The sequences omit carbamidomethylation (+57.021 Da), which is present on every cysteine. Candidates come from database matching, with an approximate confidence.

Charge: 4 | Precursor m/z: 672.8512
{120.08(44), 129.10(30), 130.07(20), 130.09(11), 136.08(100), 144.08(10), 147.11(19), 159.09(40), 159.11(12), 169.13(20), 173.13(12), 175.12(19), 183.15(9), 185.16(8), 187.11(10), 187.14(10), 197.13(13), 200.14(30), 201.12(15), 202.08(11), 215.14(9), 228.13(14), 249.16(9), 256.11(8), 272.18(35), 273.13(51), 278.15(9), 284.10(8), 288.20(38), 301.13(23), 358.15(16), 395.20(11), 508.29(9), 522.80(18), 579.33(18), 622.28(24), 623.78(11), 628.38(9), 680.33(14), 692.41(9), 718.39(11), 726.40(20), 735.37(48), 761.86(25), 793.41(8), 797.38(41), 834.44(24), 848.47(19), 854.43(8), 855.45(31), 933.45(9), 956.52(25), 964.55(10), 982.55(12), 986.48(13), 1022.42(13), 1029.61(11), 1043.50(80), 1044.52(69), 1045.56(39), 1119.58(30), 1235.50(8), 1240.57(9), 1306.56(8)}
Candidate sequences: {"GDTIKLPVGTIAYLVNRDDDEDLR": "90%"}
Modified residues: none | Molecular formula: C116H190N32O41 | Matched intensity: 20% | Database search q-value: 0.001 | Observed mass: 2687.376 Da | Order taken from the database: G1-T10, V15-D22
Matched peaks:
{120.08(44) ?, 129.10(30) ?, 130.07(20) ?, 130.09(11) ?, 136.08(100) imm. Y, 144.08(10) ?, 147.11(19) ?, 159.09(40) ?, 159.11(12) ?, 169.13(20) ?, 173.13(12) ?, 175.12(19) y1, 183.15(9) ?, 185.16(8) ?, 187.11(10) ?, 187.14(10) ?, 197.13(13) ?, 200.14(30) ?, 201.12(15) ?, 202.08(11) ?, 215.14(9) ?, 228.13(14) ?, 249.16(9) ?, 256.11(8) ?, 272.18(35) ?, 273.13(51) ?, 278.15(9) ?, 284.10(8) ?, 288.20(38) y2, 301.13(23) ?, 358.15(16) ?, 395.20(11) ?, 508.29(9) ?, 522.80(18) ?, 579.33(18) ?, 622.28(24) ?, 623.78(11) y10^2, 628.38(9) ?, 680.33(14) y11^2, 692.41(9) ?, 718.39(11) ?, 726.40(20) ?, 735.37(48) ?, 761.86(25) y12^2, 793.41(8) ?, 797.38(41) y13^2, 834.44(24) ?, 848.47(19) ?, 854.43(8) ?, 855.45(31) ?, 933.45(9) ?, 956.52(25) ?, 964.55(10) b10-H2O, 982.55(12) b10, 986.48(13) ?, 1022.42(13) ?, 1029.61(11) ?, 1043.50(80) ?, 1044.52(69) ?, 1045.56(39) ?, 1119.58(30) ?, 1235.50(8) ?, 1240.57(9) ?, 1306.56(8) ?}

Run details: Proteins were cut into peptides with trypsin. Run on Q Exactive HF, fragmented with HCD.